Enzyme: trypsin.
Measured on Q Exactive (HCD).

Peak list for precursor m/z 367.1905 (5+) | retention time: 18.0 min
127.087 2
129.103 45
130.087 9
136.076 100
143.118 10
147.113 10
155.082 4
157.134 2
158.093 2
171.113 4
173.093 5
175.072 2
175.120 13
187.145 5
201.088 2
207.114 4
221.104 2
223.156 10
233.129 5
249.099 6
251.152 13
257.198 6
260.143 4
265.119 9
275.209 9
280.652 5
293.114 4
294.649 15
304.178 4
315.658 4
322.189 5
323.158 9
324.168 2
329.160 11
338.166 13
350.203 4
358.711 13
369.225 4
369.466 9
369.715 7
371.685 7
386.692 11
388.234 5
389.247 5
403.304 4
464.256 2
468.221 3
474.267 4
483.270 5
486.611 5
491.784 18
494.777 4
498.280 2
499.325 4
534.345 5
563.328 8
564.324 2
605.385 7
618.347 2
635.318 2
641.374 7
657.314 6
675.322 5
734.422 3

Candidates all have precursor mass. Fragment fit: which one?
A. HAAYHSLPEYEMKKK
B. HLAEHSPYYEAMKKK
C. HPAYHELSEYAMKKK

Option B, HLAEHSPYYEAMKKK. In terms of matched b and y ions, the counts are 4 for A, 13 for B and 6 for C.

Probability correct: 99%
Assigned peaks:
ion	m/z
imm. Y	136.076
y1-H2O+	129.103
b5++	294.649
b6++	338.166
b2+	251.152
y6-H2O++	358.711
b7++	386.692
b6-H2O++	329.160
y1+	147.113
a2+	223.156
y2+	275.209
int(YE-CO)	265.119
y1-NH3+	130.087
y5+	605.385
y2-H2O+	257.198
b6-H2O+	657.314
int(AE-CO)	173.093
b6+	675.322
y4+	534.345
b3+	322.189
int(MK)	260.143
int(YE)	293.114
y3+	403.304
b3-H2O+	304.178
y6+	734.422
b8++	468.221
int(AE)	201.088